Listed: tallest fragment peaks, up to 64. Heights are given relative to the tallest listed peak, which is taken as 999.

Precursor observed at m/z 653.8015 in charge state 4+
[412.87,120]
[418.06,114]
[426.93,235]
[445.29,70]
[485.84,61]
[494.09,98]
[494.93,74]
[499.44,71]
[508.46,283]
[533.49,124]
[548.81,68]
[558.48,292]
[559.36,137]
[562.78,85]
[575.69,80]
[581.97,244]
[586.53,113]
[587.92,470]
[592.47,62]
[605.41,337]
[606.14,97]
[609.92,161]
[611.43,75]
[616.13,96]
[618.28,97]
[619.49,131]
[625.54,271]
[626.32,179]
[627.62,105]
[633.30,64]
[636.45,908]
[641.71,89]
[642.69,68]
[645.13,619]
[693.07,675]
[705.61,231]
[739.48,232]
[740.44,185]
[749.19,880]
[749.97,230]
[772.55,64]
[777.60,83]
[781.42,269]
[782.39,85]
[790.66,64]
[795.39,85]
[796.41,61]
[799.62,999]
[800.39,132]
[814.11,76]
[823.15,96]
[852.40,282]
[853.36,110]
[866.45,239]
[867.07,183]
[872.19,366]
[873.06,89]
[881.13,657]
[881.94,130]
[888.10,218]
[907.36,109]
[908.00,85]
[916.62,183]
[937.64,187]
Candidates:
  TRDMGGYAYTSDFTHAVIDNLQH - 0.90
Modified residues: none; Elemental formula: C113H166N32O38S; Precursor mass error: +0.3 ppm; Bond coverage: 8 of 22; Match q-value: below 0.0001; Precursor neutral mass: 2611.177 Da; Residues whose order the peaks leave open: T1-G6, D12-A16, I18-H23
Matched peaks: 508.46 b9++; 587.92 y15+++; 611.43 y16+++; 618.28 b6; 705.61 y12++; 739.48 y6; 749.19 y13++; 781.42 b7; 782.39 b7 isotope; 799.62 y14++; 852.40 b8 or b15++; 881.13 y15++; 888.10 b16++; 916.62 y16++; 937.64 b17++

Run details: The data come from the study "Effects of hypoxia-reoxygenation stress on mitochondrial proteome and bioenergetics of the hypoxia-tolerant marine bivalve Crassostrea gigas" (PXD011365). The sample was obtained from Magallana gigas. Experimental condition: material: gill mitochondria; extract: phosphoprotein-enriched mitochondrial proteins. Protein cleavage by trypsin. Expect fragment mass errors of up to 0.5 m/z.